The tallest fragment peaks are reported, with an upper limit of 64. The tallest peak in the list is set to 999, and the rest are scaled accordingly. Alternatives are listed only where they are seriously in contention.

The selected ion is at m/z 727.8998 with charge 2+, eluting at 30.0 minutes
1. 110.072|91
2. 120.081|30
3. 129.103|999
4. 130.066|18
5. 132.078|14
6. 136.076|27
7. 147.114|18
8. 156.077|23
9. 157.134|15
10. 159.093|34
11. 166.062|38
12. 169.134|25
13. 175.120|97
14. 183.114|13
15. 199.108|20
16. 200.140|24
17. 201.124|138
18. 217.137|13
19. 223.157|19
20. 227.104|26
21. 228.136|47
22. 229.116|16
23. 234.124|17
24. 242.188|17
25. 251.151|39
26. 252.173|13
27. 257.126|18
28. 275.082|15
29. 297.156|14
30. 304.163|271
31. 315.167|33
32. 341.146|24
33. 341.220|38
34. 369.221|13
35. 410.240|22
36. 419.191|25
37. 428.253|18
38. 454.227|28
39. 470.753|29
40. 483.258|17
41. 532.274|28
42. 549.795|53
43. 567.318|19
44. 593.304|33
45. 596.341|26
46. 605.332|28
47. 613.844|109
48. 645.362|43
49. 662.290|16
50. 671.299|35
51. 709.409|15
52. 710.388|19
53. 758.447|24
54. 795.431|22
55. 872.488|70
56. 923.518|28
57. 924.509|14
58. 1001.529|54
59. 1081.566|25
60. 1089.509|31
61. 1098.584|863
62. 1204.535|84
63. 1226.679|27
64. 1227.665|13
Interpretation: DIKPENLLLDER
Assignment confidence: confident
Chemical formula: C63H107N17O22
Calculated mass: 1453.7777 Da
Mass error: +5.1 ppm
Bonds covered: 10 of 11
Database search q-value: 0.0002
From protein: Serine/threonine-protein kinase Chk1 (CHEK1, O14757)
Position in protein: 130-141
Precursor neutral mass: 1453.785 Da
Residues the ladder does not order: D1-I2
Assignments:
175.120 → y1
199.108 → internal PE-CO
200.140 → internal NL-CO
201.124 → a2
227.104 → internal PE
228.136 → internal NL
242.188 → internal IK
304.163 → y2
341.146 → internal PEN
341.220 → internal NLL
419.191 → y3
532.274 → y4
549.795 → y9(2+)
567.318 → b10-H2O(2+)
605.332 → y10-NH3(2+)
613.844 → y10(2+)
645.362 → y5
758.447 → y6
872.488 → y7
923.518 → b8
1001.529 → y8
1081.566 → y9-NH3
1098.584 → y9
1226.679 → y10

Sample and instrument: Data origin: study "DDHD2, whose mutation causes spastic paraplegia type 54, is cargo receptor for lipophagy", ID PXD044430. The biological source of the sample is Homo sapiens. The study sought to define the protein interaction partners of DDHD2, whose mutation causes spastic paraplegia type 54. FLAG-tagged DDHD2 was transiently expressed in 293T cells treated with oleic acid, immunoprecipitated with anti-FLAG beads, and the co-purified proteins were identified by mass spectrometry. 293T cells transfected with FLAG-DDHD2, treated 24 h with oleic acid, lysed in NP-40; anti-FLAG immunoprecipitation, FLAG peptide elution; LC-MS/MS on Orbitrap Fusion Lumos. Sample details: strain: 293T; material: cell lysate; genotype: FLAG-DDHD2 overexpression; treatment: oleic acid; extract: anti-FLAG immunoprecipitation. Proteins were digested with trypsin. Fragmentation: HCD; instrument: Orbitrap Fusion Lumos.